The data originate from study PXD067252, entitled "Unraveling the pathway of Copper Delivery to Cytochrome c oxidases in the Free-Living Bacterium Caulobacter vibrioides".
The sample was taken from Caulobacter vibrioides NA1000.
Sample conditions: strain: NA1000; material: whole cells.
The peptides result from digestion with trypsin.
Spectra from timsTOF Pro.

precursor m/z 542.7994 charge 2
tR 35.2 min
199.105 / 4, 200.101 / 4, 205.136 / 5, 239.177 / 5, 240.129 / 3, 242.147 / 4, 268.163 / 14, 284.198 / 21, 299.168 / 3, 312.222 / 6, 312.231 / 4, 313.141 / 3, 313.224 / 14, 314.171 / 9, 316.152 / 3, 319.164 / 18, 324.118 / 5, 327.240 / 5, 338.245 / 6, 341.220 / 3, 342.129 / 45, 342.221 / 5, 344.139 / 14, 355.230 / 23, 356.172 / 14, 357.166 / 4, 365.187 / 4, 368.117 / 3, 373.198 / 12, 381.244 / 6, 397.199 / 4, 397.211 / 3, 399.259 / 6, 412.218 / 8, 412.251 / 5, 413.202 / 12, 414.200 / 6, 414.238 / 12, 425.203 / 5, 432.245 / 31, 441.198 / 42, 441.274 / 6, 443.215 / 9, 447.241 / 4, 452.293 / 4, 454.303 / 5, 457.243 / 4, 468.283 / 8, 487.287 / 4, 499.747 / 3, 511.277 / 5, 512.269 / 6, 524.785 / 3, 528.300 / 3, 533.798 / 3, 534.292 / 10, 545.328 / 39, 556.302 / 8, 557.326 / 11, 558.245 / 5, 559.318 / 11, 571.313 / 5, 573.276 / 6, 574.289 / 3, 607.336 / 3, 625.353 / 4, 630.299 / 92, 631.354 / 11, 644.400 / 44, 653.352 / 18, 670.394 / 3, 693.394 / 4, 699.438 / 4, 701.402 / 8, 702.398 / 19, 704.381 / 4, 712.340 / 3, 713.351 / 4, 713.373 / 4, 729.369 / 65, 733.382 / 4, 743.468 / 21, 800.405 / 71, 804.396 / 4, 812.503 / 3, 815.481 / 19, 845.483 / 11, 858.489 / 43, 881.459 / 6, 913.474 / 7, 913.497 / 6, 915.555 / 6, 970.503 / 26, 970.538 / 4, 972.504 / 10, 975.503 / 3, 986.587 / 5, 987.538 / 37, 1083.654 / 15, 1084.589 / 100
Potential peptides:
  PEDVVLLDGK, very high, 99%
Mods: none | Calculated monoisotopic mass: 1083.5812 Da | Mass error: +2.8 ppm | Explained intensity: 44% | Bond coverage: 8 of 9 | Protein: Polyphosphate kinase (ppk1, A0A0H3C7E3) | Location: 311-320 | Species: Caulobacter vibrioides | Neutral mass: 1083.584 Da | Residues the ladder does not order: G9-K10
Assignments:
a2+: 199.105
internal VVL: 312.231
internal DVV: 314.171
y3+: 319.164
b3-H2O+: 324.118
b3+: 342.129
a4+: 413.202
y4-H2O+: 414.238
y4+: 432.245
b4+: 441.198
internal VLLD: 441.274
internal EDVV: 443.215
y5-NH3+: 528.300
precursor-H2O++: 533.798
precursor-NH3++: 534.292
y5+: 545.328
a6+: 625.353
y6+: 644.400
b6+: 653.352
y7+: 743.468
y8+: 858.489
b8+: 881.459
y9-NH3+: 970.503
y9+: 987.538
precursor+: 1084.589